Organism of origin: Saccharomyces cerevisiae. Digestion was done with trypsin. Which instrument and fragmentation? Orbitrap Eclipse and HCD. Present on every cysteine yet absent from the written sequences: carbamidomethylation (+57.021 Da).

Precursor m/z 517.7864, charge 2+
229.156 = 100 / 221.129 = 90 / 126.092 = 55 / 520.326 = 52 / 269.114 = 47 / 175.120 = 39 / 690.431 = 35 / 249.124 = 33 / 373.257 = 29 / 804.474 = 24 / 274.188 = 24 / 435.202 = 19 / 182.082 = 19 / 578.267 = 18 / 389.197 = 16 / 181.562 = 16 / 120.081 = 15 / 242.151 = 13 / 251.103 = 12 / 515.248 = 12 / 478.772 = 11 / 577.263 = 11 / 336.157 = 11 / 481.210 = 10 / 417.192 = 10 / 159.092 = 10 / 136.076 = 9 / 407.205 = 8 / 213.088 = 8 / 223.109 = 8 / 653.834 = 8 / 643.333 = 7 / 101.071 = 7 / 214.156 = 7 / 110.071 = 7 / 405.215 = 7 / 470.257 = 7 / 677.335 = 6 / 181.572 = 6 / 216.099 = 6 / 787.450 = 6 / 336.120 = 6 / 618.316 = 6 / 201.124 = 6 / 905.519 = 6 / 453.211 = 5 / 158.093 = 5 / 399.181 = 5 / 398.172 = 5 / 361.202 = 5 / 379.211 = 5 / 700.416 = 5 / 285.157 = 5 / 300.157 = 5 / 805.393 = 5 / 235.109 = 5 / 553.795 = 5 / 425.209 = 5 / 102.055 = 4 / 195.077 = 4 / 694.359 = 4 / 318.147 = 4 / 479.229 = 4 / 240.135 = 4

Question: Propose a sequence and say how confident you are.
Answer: (ac)-STNK(ac)FVVR
Assignment confidence: 99%

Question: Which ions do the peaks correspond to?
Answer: y1 at 175.120 | y2 at 274.188 | y3 at 373.257 | y4 at 520.326 | y5 at 690.431 | y6 at 804.474 | y7 at 905.519 | b4 at 515.248 | y1-NH3 at 158.093 | y6-NH3 at 787.450 | b2-H2O at 213.088 | b4-H2O++ at 249.124 | a1 at 102.055 | immonium F at 120.081 | immonium K(ac)-NH3 at 126.092

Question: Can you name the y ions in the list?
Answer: y1, y2, y3, y4, y5, y6 and y7.

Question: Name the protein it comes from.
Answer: Uncharacterized ABC transporter ATP-binding protein YDR061W (YDR061W, Q12298), residues 2 to 9.

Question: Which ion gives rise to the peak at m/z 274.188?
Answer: That's y2 at m/z 274.188, in other words the last 2 residues (VR), charge 1+.